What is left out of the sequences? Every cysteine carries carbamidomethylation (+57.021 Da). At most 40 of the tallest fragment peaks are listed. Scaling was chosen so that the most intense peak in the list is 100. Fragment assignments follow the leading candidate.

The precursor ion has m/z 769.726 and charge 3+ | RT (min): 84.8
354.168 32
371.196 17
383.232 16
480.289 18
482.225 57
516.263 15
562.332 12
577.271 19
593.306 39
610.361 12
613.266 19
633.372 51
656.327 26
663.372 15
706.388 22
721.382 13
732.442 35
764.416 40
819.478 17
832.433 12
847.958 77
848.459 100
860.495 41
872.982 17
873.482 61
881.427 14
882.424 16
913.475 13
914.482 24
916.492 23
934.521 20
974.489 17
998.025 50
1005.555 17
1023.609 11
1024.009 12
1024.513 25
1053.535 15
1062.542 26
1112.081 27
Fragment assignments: 663.37: y6 | 764.42: y7 | 934.52: y9 | 1005.56: y10 | 721.38: y14++ | 847.96: y17++ | 913.48: y18++ | 354.17: b3 | 482.23: b4 | 613.27: b5 | 371.20: internal-LEQ | 577.27: internal-PGVAHD | 848.46: y17++ iso1
Peptide: (-17.03)-QLEQMPGVAHDLAAVTSNTLTK
Estimated confidence: 0.90
Close rivals: none close
Modifications: cyclisation to pyroglutamate on the N-terminus; Formula: C99H163N27O34S; Monoisotopic mass: 2306.1576 Da; Bond coverage: 8 of 21; Protein match: Uncharacterized protein (XAT740_LOCUS33935, A0A815KL79); Location: 94-115

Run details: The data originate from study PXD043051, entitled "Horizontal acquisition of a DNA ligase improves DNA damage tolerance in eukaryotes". The sample originates from Adineta vaga. The protein sample was treated with trypsin for digestion. Data acquired on timsTOF Pro.